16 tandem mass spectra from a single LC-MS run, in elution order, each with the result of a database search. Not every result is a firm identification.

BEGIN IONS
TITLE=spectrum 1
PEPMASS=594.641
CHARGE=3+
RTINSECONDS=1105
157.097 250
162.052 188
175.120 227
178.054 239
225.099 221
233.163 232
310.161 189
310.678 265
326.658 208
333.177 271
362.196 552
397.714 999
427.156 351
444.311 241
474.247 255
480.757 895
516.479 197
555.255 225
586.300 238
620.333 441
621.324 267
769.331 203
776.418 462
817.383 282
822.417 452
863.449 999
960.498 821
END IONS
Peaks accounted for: y3 333.177, y6 620.333, y8 776.418, y9 863.449, y10 960.498, y10++ 480.757, b4 427.156, b5 555.255, b6++ 326.658, b8 822.417, int. GV 157.097, int. SH 225.099
Possible identities:
#1 SSHDKPVAPSGVSSLGEK - fairly high
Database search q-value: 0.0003

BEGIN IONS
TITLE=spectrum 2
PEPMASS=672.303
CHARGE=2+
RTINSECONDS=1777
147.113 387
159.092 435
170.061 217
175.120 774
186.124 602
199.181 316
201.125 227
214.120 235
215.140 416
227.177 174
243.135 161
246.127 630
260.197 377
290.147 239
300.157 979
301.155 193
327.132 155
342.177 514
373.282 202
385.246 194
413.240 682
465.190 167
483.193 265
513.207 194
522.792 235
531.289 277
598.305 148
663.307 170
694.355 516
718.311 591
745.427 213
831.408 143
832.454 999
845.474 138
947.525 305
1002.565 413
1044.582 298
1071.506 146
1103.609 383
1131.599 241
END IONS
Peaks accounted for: nothing assigned
Possible identities: unassigned

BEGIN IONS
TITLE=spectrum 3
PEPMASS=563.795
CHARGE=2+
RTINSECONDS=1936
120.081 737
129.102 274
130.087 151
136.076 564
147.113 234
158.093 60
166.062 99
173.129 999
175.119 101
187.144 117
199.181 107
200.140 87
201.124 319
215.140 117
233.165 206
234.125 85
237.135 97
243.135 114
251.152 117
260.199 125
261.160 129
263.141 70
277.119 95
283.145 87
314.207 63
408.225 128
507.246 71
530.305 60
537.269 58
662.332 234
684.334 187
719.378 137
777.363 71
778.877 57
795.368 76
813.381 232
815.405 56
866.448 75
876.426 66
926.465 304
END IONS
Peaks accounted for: y1 147.113, y3 408.225, y4 537.269, y5 684.334, y6 813.381, y7 926.465, b2 201.124, b3 314.207, y1-H2O 129.102, y1-NH3 130.087, y6-H2O 795.368, a2 173.129, int. IE-CO 215.140, int. IE 243.135, int. EF 277.119, immonium F 120.081
Possible identities:
#1 SIIEFENFK - high
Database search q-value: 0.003

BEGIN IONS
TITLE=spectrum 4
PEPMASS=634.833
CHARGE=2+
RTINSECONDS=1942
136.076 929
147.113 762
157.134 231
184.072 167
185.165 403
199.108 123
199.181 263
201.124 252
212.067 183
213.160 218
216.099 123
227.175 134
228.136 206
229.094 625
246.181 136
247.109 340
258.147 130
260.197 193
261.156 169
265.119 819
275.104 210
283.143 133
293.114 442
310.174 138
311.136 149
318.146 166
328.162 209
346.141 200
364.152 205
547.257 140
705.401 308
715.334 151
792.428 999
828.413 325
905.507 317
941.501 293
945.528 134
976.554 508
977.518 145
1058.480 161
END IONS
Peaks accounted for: y1 147.113, y2 246.181, y6 705.401, y7 792.428, y8 905.507, y9 976.554, b2 293.114, b3 364.152, b2-H2O 275.104, b3-H2O 346.141, a2 265.119, int. LV-CO 185.165, int. LS 201.124, int. LV 213.160, int. TN 216.099, int. NL 228.136, immonium Y 136.076
Possible identities:
#1 EYALSMTNLVK - high
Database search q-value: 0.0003

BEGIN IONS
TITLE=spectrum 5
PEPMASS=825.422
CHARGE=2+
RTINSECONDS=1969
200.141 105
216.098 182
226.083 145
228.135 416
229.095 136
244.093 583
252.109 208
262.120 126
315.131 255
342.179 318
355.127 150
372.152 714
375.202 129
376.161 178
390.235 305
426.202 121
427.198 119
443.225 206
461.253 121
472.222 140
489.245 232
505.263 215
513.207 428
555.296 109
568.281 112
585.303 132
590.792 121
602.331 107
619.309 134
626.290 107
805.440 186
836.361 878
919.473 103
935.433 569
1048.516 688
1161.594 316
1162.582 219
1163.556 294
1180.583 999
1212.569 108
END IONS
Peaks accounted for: y4 390.235, y5 505.263, y6 619.309, y8 836.361, y9 935.433, y10 1048.516, y11 1161.594, b2 228.135, b3 342.179, b4 489.245, b5 602.331, b4-NH3 472.222, b5-NH3 585.303, a2 200.141, a4 461.253, int. NN 229.095, int. NF 262.120, int. NFL 375.202, int. NNF 376.161
Possible identities:
#1 LNNFLLVGC(cam)NN(deam)GSVK - high
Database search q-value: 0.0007

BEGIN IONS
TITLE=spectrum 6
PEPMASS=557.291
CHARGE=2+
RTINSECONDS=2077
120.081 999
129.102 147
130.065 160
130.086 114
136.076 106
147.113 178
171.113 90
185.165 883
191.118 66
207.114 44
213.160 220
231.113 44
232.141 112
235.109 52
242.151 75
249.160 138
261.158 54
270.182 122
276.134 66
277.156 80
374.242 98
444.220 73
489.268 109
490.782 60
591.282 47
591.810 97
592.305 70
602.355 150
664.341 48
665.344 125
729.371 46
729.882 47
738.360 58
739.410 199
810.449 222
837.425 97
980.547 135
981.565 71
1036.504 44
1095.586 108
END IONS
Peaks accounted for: y2 232.141, y4 444.220, y5 591.282, y6 738.360, y7 837.425, b2 277.156, a2 249.160, immonium F 120.081, immonium Y 136.076
Possible identities:
#1 IYVFFPN(deam)GR - fairly high
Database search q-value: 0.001

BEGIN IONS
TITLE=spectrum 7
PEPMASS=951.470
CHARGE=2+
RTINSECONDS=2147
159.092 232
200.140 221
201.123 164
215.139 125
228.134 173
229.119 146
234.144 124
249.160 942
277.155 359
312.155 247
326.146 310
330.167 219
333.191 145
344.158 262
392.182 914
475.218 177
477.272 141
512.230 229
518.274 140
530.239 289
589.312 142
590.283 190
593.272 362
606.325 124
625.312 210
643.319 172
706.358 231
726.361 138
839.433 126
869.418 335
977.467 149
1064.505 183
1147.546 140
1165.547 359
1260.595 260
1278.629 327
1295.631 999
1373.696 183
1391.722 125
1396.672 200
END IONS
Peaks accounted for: y2 234.144, y5 593.272, y6 706.358, y7 869.418, y11 1295.631, y12 1396.672, b2 277.155, b3 392.182, a2 249.160, int. IN-CO 200.140, int. ID-CO 201.123, int. LT 215.139, int. IN 228.134, int. ID 229.119, int. DLT-H2O 312.155, int. DLT 330.167, int. PDTLY 590.283
Possible identities:
#1 YIDLTPDTLYINNMSK via the M+1 peak - fairly high
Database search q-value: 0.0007

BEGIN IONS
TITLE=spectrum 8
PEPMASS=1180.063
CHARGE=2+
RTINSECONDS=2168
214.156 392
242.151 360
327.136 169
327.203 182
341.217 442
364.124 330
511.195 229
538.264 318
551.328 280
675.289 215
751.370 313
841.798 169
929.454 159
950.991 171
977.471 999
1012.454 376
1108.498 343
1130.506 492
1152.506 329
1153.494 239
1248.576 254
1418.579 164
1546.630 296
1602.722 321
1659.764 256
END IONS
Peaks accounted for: y4 538.264, y7 929.454, y12 1546.630, y13 1659.764, b2 242.151, b3 341.217, b5-NH3 551.328, a2 214.156, int. VIN 327.203
Possible identities:
#1 QIVINMIEENNMDYINYNK via the M+1 peak - fairly high
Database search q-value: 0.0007

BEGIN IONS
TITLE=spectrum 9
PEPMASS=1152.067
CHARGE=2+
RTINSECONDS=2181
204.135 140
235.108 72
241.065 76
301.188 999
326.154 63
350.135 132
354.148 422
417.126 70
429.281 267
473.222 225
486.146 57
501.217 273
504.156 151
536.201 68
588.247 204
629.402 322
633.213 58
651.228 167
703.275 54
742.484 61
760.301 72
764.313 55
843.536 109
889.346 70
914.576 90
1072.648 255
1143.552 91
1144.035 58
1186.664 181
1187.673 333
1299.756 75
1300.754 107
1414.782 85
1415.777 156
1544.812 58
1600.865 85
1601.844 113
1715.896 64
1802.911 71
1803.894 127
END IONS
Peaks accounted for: y2 204.135, y3 301.188, y4 429.281, y6 629.402, y7 742.484, y8 843.536, y9 914.576, y11 1072.648, y12 1186.664, y13 1299.756, y14 1414.782, y16 1600.865, y17 1715.896, y18 1802.911, b2 241.065, b3 354.148, b4 501.217, b5 588.247, b6 703.275, b7 760.301, b8 889.346, a3 326.154, a4 473.222, precursor-NH3++ 1143.552, int. FS 235.108, int. FSD 350.135, int. DGED 417.126, y13 M+1 1300.754
Possible identities:
#1 C(pyrocam)PIFSDGEDINGTATISLKPGK - medium

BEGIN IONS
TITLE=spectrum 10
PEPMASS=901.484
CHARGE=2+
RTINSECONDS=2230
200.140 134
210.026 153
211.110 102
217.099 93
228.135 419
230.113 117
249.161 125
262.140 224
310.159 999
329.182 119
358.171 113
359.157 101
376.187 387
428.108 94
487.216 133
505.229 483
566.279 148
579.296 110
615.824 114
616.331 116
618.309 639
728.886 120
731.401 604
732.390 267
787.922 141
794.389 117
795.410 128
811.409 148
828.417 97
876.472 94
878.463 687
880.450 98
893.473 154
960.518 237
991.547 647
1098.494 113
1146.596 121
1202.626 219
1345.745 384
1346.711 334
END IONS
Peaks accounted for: y2 262.140, y3 376.187, y4 505.229, y5 618.309, y6 731.401, y7 878.463, y8 991.547, y9 1345.745, y11++ 787.922, b2 228.135, b3 329.182, b5 811.409, b12++ 828.417, y3-H2O 358.171, y3-NH3 359.157, y4-H2O 487.216, y10-NH3++ 728.886, b2-NH3 211.110, b5-NH3 794.389, a2 200.140, int. TQ 230.113
Possible identities:
#1 LNTQK(bio)LFLLENDK - fairly high
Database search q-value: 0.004

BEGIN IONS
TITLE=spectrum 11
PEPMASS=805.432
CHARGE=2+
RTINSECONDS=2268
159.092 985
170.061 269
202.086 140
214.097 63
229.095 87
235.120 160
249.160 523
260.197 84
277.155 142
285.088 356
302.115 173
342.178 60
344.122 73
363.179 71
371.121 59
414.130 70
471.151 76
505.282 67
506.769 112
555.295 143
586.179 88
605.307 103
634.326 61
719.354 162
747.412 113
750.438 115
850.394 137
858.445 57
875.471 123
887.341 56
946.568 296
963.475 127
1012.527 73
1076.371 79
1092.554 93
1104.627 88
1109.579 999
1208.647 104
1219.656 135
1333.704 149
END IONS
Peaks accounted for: y6 750.438, y8 946.568, y10 1104.627, y11 1219.656, y12 1333.704, b2 277.155, a2 249.160
Possible identities:
#1 YINN(deam)GTPVTLELFK - medium

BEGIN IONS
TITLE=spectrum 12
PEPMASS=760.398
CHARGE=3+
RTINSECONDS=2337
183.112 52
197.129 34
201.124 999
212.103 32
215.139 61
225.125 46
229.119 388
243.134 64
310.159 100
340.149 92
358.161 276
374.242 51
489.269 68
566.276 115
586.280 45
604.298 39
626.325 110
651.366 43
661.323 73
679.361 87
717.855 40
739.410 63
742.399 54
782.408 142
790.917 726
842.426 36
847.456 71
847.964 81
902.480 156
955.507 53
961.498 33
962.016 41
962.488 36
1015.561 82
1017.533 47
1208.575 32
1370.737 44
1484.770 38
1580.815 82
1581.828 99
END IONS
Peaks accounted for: y3 374.242, y4 489.269, y5 626.325, y6 739.410, y7 902.480, y8 1015.561, y10++ 742.399, y11 1580.815, y11++ 790.917, y12++ 847.456, y14++ 961.498, b2 229.119, b3 358.161, b5 586.280, y11-NH3++ 782.408, y15-NH3++ 1017.533, b3-H2O 340.149, a2 201.124, int. PN 212.103, int. LE-CO 215.139, int. LE-H2O 225.125, int. LE 243.134, int. PNK(bio) 566.276, int. IPNK(bio) 679.361, int. PNK(bio)IY 842.426, int. PNK(bio)IYI 955.507, y12++ M+1 847.964, y11 M+1 1581.828
Possible identities:
#1 DLELDIPNK(bio)IYIHDNLK - fairly high
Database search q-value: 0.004

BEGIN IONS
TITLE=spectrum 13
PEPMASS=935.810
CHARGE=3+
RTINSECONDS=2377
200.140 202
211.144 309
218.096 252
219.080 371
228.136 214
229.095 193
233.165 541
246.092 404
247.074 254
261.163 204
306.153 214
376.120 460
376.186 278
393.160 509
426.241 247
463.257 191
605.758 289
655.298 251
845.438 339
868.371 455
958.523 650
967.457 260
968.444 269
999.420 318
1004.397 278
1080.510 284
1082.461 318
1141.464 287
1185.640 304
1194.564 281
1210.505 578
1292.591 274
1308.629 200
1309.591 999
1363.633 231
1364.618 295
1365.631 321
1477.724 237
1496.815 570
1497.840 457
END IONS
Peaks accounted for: y7 845.438, y8 958.523, y10 1185.640, y13 1496.815, b2 229.095, b10 1082.461, b11 1210.505, b11++ 605.758, b12 1309.591, b12++ 655.298
Possible identities:
#1 NNSVQGHN(deam)TEQVPLTNIIDNINEIK - low
#2 NN(deam)SVQGHNTEQVPLTNIIDNINEIK - very low
#3 NNSVQ(deam)GHNTEQVPLTNIIDNINEIK - very low
Localization is not certain.

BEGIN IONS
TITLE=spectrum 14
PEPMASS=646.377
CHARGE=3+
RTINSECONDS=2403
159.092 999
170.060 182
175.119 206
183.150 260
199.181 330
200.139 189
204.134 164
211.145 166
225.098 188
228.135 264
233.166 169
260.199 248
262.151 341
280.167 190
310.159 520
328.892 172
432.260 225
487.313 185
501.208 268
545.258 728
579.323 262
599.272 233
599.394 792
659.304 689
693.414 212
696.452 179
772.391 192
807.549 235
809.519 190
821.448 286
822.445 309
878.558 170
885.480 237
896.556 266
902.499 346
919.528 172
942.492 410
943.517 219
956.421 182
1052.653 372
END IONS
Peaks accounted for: y2 204.134, y5 545.258, y6 659.304, y7 772.391, y8 885.480, y9 942.492, b5 599.394, b6 696.452, b7 809.519, b8 896.556, b10 1052.653, b8-H2O 878.558
Possible identities:
#1 KPLFIPISVGLINPEN(deam)GK - fairly high
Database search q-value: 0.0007

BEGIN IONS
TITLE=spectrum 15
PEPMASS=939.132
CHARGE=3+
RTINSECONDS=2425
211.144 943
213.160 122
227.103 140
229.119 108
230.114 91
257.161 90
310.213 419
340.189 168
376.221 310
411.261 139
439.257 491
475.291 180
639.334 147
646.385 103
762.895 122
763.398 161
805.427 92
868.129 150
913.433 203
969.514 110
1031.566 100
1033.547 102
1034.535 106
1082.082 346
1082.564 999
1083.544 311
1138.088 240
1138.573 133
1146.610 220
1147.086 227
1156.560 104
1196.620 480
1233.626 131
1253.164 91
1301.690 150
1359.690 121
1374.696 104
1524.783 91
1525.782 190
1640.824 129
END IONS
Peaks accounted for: nothing assigned
Possible identities: unidentified

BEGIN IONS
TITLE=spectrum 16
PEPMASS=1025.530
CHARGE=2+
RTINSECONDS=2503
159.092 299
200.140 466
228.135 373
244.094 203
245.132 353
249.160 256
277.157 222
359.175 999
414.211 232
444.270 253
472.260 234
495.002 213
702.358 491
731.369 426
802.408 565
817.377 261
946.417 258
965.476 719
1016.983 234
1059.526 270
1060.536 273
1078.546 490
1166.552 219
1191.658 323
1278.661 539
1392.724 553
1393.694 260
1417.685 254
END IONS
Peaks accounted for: y7 731.369, y8 802.408, y9 965.476, y10 1078.546, y11 1191.658, y12 1278.661, y13 1392.724, b2 245.132, b3 359.175, b4 472.260, int. NL-CO 200.140, int. NL 228.135, int. N(deam)GA 244.094, int. IY-CO 249.160, int. IY 277.157, int. NLW 414.211, immonium W 159.092
Possible identities:
#1 LMNLWNSLIYANNN(deam)GAIK - medium
#2 LMNLWNSLIYANN(deam)NGAIK - very low
#3 LMNLWNSLIYAN(deam)NNGAIK - very low
Localization is not certain.

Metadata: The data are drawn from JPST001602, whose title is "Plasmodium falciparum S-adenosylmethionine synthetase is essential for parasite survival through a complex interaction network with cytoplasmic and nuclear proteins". The sample: organism: Plasmodium falciparum; strain: NF54; extract: streptavidin pull-down of biotinylated proteins; method: nanoLC-MS/MS Orbitrap Exploris 480 DDA positive mode. The digest was prepared with trypsin. The spectra were recorded with HCD fragmentation.